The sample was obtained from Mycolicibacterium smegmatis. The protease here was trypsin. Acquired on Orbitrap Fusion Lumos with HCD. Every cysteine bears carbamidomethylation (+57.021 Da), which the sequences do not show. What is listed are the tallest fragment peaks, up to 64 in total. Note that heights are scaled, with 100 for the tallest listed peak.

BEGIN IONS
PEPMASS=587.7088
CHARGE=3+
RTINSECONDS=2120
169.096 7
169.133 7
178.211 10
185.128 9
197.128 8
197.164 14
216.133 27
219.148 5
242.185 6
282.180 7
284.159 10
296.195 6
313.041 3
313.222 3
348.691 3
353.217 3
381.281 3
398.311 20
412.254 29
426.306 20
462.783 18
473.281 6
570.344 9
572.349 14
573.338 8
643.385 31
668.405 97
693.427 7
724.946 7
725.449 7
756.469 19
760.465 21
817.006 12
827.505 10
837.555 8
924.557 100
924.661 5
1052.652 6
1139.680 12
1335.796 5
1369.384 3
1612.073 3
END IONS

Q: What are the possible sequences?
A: KIAIPVSKPAIAVNLAR (0.99)

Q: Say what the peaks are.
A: 924.56 -> y9; 668.41 -> y13(2+); 643.39 -> y6; 412.25 -> int. PVSK; 216.13 -> int. SK; 760.47 -> y15(2+); 398.31 -> a4; 426.31 -> b4; 756.47 -> y7; 462.78 -> y9(2+); 572.35 -> y5; 1139.68 -> y11; 817.01 -> y16(2+); 827.51 -> y8; 284.16 -> int. PVS; 570.34 -> y11(2+); 185.13 -> int. IA; 197.13 -> int. PV; 837.56 -> b8; 169.10 -> int. PA; 725.45 -> y14(2+) 13C; 724.95 -> y14(2+); 693.43 -> b14-NH3(2+); 282.18 -> int. AIP; 169.13 -> int. PV-CO; 242.19 -> b2; 1052.65 -> y10; 296.20 -> b3-NH3; 473.28 -> y4; 1335.80 -> y13; 313.22 -> b3; 353.22 -> int. PAIA

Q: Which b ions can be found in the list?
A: b2, b3, b4 and b8.

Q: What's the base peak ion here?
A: m/z 924.557 is y9: the last 9 residues (PAIAVNLAR), charge 1+.

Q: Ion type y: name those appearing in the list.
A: y4, y5, y6, y7, y8, y9, y10, y11, y13, y14, y15 and y16.